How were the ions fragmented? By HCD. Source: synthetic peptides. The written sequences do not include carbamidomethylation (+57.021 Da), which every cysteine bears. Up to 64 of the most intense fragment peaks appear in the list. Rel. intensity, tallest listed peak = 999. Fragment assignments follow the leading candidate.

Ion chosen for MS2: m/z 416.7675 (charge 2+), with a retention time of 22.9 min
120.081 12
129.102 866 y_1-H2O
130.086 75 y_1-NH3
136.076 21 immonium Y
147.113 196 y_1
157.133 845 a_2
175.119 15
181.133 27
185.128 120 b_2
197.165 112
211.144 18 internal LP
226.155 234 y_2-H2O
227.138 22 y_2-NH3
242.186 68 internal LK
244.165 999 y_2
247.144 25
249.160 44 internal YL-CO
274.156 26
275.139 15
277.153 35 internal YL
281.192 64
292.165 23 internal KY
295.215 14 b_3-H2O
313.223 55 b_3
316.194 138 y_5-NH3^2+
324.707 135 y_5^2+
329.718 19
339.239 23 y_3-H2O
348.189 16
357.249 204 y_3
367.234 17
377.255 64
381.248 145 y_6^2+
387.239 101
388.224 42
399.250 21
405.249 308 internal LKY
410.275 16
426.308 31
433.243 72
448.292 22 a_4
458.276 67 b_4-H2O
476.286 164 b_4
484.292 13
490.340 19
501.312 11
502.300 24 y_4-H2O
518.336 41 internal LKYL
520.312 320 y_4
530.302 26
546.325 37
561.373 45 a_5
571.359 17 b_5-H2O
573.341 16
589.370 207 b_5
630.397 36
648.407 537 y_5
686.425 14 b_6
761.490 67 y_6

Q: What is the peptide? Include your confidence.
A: ALKYLPK (prob. 0.99)

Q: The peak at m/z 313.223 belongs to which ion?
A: You are looking at b_3 at m/z 313.223, which corresponds to the first 3 residues (ALK), charge 1+.